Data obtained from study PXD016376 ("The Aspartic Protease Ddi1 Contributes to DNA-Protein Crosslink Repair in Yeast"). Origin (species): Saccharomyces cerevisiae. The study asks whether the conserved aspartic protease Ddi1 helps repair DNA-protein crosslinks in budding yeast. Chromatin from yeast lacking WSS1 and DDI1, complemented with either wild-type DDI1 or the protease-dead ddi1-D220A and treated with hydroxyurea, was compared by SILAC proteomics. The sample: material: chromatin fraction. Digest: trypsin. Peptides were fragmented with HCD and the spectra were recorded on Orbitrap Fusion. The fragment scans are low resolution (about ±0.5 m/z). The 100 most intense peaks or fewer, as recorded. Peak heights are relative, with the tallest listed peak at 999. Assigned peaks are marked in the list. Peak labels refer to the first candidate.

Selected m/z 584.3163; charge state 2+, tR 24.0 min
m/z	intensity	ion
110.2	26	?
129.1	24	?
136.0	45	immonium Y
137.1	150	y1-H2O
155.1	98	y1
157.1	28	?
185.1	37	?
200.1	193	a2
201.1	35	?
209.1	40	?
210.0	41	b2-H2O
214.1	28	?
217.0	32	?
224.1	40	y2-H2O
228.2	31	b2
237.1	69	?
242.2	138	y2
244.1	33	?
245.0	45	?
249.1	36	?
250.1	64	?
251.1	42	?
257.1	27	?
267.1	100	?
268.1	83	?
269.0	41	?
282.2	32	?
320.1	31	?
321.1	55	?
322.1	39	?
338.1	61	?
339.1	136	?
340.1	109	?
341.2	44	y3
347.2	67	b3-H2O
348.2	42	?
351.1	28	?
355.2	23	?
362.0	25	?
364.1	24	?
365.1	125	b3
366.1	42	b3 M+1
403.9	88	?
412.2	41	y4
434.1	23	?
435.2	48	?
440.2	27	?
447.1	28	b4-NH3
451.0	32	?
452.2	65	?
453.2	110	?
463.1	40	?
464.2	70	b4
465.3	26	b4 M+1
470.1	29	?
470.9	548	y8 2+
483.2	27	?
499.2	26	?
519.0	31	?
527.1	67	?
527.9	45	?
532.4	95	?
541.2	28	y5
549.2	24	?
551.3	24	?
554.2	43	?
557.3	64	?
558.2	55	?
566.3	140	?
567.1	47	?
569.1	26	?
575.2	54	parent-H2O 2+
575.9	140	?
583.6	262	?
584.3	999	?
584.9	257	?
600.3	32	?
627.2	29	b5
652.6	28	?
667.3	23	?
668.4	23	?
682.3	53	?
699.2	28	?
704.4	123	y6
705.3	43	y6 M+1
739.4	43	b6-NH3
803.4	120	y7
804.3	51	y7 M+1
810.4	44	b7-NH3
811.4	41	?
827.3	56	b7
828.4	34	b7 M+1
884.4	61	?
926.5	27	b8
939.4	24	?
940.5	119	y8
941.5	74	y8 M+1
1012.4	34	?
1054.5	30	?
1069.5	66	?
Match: NIHVYEAVSK[+8.0142]
Certainty: near certain, 99%
PTMs: a heavy SILAC label on K10
Chemical formula: C46[13C]6H82N12[15N]2O16
Mass error: +0.4 ppm
From protein: Acetyl-CoA carboxylase (ACC1, Q00955)
Location: 1319-1328